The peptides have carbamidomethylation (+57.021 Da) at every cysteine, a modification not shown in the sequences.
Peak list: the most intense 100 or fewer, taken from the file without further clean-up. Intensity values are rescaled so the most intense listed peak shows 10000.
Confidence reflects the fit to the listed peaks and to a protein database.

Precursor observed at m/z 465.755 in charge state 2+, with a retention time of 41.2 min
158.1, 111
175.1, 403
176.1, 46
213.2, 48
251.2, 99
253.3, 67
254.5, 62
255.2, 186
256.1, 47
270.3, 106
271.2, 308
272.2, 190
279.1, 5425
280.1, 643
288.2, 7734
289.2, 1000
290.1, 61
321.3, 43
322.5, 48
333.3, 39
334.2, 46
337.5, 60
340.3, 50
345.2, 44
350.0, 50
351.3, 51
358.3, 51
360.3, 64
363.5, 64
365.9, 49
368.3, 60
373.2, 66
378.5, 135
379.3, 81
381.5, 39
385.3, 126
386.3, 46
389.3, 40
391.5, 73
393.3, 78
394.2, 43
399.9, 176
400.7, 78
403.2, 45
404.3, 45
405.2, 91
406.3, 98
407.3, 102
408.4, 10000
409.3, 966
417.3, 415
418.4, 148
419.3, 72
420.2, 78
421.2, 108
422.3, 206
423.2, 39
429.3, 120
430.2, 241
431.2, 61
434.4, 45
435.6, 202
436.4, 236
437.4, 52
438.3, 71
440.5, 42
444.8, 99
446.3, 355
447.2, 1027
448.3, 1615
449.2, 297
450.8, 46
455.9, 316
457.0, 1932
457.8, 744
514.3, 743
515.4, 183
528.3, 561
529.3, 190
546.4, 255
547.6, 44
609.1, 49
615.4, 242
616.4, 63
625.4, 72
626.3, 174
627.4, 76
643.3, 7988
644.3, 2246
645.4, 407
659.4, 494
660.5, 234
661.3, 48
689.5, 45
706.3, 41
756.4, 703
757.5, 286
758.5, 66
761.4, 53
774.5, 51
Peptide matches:
1) DRIEEIR	good
Calculated mass: 929.4930 Da
Order not shown by the fragments: none
Peak assignments:
y1	175.1
y2	288.2
y3	417.3
y4	546.4
y5	659.4
y6 2+	408.4
b4	514.3
b5	643.3
b6	756.4
y2-NH3	271.2
y4-H2O	528.3
a5	615.4
precursor-H2O 2+	457.0
y3 13C	418.4
b4 13C	515.4
y4-H2O 13C	529.3
b5 13C	644.3
y5 13C	660.5
b6 13C	757.5

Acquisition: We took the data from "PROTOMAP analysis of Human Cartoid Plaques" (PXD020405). The sample originates from Homo sapiens. Recorded for this sample: material: carotid atherosclerotic plaque tissue; clinical group: carotid atherosclerosis; method: SDS-PAGE in-gel tryptic digest, label-free LC-MS/MS; fraction: gel band 16. For digestion, trypsin was used. Fragmentation by CID. Fragment masses are of low resolution, good to about 0.5 m/z.